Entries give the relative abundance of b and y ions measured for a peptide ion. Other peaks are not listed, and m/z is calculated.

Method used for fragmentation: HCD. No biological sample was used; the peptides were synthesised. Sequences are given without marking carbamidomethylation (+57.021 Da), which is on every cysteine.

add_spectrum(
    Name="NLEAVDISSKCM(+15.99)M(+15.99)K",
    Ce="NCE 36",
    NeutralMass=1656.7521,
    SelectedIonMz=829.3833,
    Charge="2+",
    peaks=[(147.113,3,"y1"),(228.134,100,"b2"),(294.148,7,"y2"),(357.177,66,"b3"),(428.214,34,"b4"),(441.184,8,"y3"),(527.282,3,"b5"),(566.246,3,"y9²⁺"),(601.214,14,"y4"),(642.309,4,"b6"),(715.820,3,"y12²⁺"),(729.309,4,"y5"),(816.341,5,"y6"),(903.373,26,"y7"),(1016.457,7,"y8"),(1131.484,15,"y9"),(1230.553,8,"y10"),(1301.590,3,"y11")]
)

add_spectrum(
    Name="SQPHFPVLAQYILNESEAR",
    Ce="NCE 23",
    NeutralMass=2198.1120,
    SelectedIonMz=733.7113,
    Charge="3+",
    peaks=[(175.119,9,"y1"),(216.098,7,"b2"),(246.156,10,"y2"),(375.199,8,"y3"),(409.704,5,"y7²⁺"),(453.745,5,"b8²⁺"),(462.231,28,"y4"),(466.246,12,"y8²⁺"),(489.264,17,"b9²⁺"),(547.777,9,"y9²⁺"),(553.293,60,"b10²⁺"),(591.273,22,"y5"),(597.278,5,"b5"),(611.807,11,"y10²⁺"),(634.825,100,"b11²⁺"),(647.325,7,"y11²⁺"),(691.367,67,"b12²⁺"),(703.867,2,"y12²⁺"),(705.316,93,"y6"),(747.909,28,"b13²⁺"),(793.399,9,"b7"),(804.930,8,"b14²⁺"),(869.452,14,"b15²⁺"),(906.483,20,"b8"),(912.968,3,"b16²⁺"),(931.484,51,"y8"),(977.520,21,"b9"),(992.518,10,"y17²⁺"),(1094.548,31,"y9"),(1105.579,23,"b10"),(1222.606,9,"y10"),(1268.642,12,"b11"),(1381.726,3,"b12")]
)

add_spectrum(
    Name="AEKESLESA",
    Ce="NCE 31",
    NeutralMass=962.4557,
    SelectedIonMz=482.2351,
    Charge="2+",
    peaks=[(177.087,100,"y2"),(201.087,17,"b2"),(458.225,8,"b4"),(545.257,10,"b5"),(658.341,23,"b6"),(763.383,15,"y7"),(787.383,19,"b7"),(874.415,7,"b8")]
)

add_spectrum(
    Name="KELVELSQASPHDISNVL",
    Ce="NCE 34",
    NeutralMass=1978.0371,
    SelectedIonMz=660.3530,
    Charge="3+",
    peaks=[(132.102,100,"y1"),(231.170,18,"y2"),(258.145,17,"b2"),(371.229,19,"b3"),(400.232,5,"b7²⁺"),(470.297,24,"b4"),(499.779,3,"b9²⁺"),(543.295,2,"b10²⁺"),(599.340,28,"b5"),(712.424,27,"b6"),(717.865,64,"b13²⁺"),(774.407,28,"b14²⁺"),(799.456,11,"b7"),(817.923,19,"b15²⁺"),(861.457,7,"y16²⁺"),(874.944,41,"b16²⁺"),(924.479,8,"b17²⁺"),(927.515,7,"b8"),(998.552,9,"b9"),(1085.584,12,"b10")]
)

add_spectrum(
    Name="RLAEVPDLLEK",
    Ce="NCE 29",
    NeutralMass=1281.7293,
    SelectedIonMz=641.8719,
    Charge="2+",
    peaks=[(147.113,30,"y1"),(270.192,1,"b2"),(276.155,35,"y2"),(333.700,2,"b6²⁺"),(389.239,16,"y3"),(391.214,4,"b7²⁺"),(447.756,11,"b8²⁺"),(470.272,10,"b4"),(502.324,35,"y4"),(504.298,3,"b9²⁺"),(568.819,2,"b10²⁺"),(569.341,28,"b5"),(617.350,1,"y5"),(666.393,1,"b6"),(714.403,15,"y6"),(781.420,100,"b7"),(813.472,5,"y7"),(894.504,68,"b8"),(942.514,1,"y8"),(1007.588,58,"b9"),(1013.551,1,"y9"),(1126.635,3,"y10"),(1136.631,46,"b10")]
)

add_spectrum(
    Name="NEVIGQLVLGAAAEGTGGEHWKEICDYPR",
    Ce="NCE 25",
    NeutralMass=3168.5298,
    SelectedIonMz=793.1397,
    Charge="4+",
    peaks=[(175.119,7,"y1"),(244.093,87,"b2"),(343.161,86,"b3"),(435.235,23,"y3"),(456.245,12,"b4"),(641.325,9,"b6"),(668.967,7,"y17³⁺"),(692.646,6,"y18³⁺"),(702.330,9,"y10²⁺"),(710.293,4,"y5"),(716.325,4,"y19³⁺"),(735.332,10,"y20³⁺"),(754.409,22,"b7"),(766.851,5,"y11²⁺"),(773.027,12,"y21³⁺"),(795.362,4,"y12²⁺"),(806.050,6,"y22³⁺"),(823.377,4,"y6"),(823.873,18,"y13²⁺"),(853.478,14,"b8"),(874.396,12,"y14²⁺"),(902.907,52,"y15²⁺"),(905.438,12,"y25³⁺"),(943.133,8,"y26³⁺"),(952.419,7,"y7"),(967.429,37,"y16²⁺"),(1002.947,65,"y17²⁺"),(1038.466,49,"y18²⁺"),(1073.984,24,"y19²⁺"),(1080.514,7,"y8"),(1102.495,100,"y20²⁺"),(1159.037,78,"y21²⁺"),(1208.571,24,"y22²⁺"),(1265.113,8,"y23²⁺"),(1266.594,12,"y9")]
)

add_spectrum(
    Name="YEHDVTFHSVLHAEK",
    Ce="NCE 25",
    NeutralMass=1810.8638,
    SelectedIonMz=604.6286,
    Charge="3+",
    peaks=[(147.113,27,"y1"),(293.113,26,"b2"),(347.193,8,"y3"),(430.172,10,"b3"),(460.751,27,"y8²⁺"),(484.251,8,"y4"),(515.225,24,"b8²⁺"),(558.741,8,"b9²⁺"),(634.343,9,"y11²⁺"),(691.857,36,"y12²⁺"),(745.315,6,"b6"),(760.386,100,"y13²⁺"),(768.865,8,"b13²⁺"),(783.436,40,"y7"),(824.908,19,"y14²⁺"),(833.386,28,"b14²⁺"),(892.384,7,"b7")]
)

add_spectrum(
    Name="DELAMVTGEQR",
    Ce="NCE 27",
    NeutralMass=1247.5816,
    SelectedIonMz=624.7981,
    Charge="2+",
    peaks=[(175.119,4,"y1"),(245.077,83,"b2"),(303.178,11,"y2"),(358.161,63,"b3"),(410.703,4,"y7²⁺"),(429.198,47,"b4"),(432.220,3,"y3"),(489.242,34,"y4"),(502.763,3,"y9²⁺"),(560.238,14,"b5"),(590.289,85,"y5"),(659.307,7,"b6"),(689.358,75,"y6"),(760.355,3,"b7"),(820.398,100,"y7"),(891.435,85,"y8"),(1004.519,18,"y9")]
)

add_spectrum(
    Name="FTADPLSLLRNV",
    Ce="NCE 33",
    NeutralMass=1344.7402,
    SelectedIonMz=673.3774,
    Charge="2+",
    peaks=[(118.086,1,"y1"),(249.123,21,"b2"),(320.160,1,"b3"),(388.230,6,"y3"),(435.187,10,"b4"),(456.287,12,"y8²⁺"),(501.314,8,"y4"),(513.801,1,"y9²⁺"),(532.240,1,"b5"),(614.398,7,"y5"),(645.324,1,"b6"),(701.430,25,"y6"),(732.356,1,"b7"),(814.515,10,"y7"),(911.567,100,"y8"),(1026.594,15,"y9"),(1097.631,22,"y10"),(1114.625,1,"b10"),(1198.679,5,"y11")]
)

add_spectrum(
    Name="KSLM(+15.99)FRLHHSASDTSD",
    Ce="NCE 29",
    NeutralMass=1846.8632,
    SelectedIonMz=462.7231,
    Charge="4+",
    peaks=[(134.045,100,"y1"),(216.134,2,"b2"),(221.077,24,"y2"),(418.557,9,"b10³⁺"),(442.236,4,"b11³⁺"),(509.589,52,"b13³⁺"),(515.287,10,"b8²⁺"),(543.272,17,"b14³⁺"),(583.816,9,"b9²⁺"),(627.332,7,"b10²⁺"),(662.851,6,"b11²⁺"),(706.367,3,"b12²⁺"),(763.880,35,"b13²⁺"),(814.404,6,"b14²⁺")]
)

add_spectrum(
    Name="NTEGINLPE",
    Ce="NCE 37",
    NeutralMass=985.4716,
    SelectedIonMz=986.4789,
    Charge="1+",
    peaks=[(148.060,2,"y1"),(216.098,61,"b2"),(245.113,100,"y2"),(345.140,13,"b3"),(358.197,4,"y3"),(402.162,52,"b4"),(515.246,10,"b5"),(629.289,5,"b6"),(742.373,4,"b7")]
)

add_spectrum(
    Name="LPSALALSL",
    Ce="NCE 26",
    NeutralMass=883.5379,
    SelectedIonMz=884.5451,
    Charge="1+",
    peaks=[(211.144,2,"b2"),(219.134,1,"y2"),(298.176,2,"b3"),(332.218,1,"y3"),(369.213,27,"b4"),(403.255,1,"y4"),(482.297,28,"b5"),(516.339,3,"y5"),(553.334,100,"b6"),(587.376,2,"y6"),(666.419,64,"b7"),(674.408,1,"y7"),(753.451,19,"b8"),(771.461,8,"y8")]
)